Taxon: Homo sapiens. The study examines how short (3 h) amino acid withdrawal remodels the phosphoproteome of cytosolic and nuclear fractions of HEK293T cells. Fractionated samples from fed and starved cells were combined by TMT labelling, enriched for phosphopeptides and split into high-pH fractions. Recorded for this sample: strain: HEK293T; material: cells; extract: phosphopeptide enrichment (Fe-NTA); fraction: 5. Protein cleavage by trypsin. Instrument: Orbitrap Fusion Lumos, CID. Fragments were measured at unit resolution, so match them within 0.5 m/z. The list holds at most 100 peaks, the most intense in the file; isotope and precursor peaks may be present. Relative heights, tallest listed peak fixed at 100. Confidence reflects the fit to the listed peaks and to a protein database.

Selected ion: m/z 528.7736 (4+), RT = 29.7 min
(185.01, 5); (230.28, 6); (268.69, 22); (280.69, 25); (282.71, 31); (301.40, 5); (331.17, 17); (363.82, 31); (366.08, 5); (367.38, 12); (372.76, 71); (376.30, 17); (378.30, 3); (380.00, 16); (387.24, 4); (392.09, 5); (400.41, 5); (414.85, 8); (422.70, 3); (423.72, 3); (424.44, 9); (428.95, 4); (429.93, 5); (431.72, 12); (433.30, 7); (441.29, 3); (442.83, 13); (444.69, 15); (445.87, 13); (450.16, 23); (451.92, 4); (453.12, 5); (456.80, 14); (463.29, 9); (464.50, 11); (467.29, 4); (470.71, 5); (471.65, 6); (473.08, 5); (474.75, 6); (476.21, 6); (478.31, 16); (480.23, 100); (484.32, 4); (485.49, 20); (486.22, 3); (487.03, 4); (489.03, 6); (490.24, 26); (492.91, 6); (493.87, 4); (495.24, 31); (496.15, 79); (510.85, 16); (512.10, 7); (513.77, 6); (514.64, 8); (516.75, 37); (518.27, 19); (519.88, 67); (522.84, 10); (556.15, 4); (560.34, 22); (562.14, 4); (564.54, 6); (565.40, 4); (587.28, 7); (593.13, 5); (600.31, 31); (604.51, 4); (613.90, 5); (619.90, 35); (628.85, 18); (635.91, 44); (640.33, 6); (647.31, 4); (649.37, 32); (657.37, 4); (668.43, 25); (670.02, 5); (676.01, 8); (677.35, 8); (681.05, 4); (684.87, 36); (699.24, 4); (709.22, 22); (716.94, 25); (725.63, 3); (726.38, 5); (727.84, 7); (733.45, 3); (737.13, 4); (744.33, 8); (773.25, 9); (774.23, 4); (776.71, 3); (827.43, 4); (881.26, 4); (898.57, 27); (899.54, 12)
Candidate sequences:
#1 [+229.1629]-APS[+79.9663]PPPPGSEAAPSPSK[+229.1629] - 95%
Chemical formula: C85[13C]8H149N20[15N]2O31P | Monoisotopic mass: 2111.0706 Da | Taxon: Homo sapiens | Residues whose order the peaks leave open: A1-P5, P7-A11
Assignments: 372.76 y5²⁺, 635.91 b12-H3PO4²⁺, 684.87 b12²⁺, 649.37 b11²⁺, 600.31 b11-H3PO4²⁺, 280.69 y3²⁺, 560.34 y3, 628.85 y11²⁺, 376.30 y1, 456.80 b8-H3PO4²⁺, 463.29 y2, 677.35 y12²⁺, 744.33 y5, 467.29 b3-H3PO4, 647.31 y4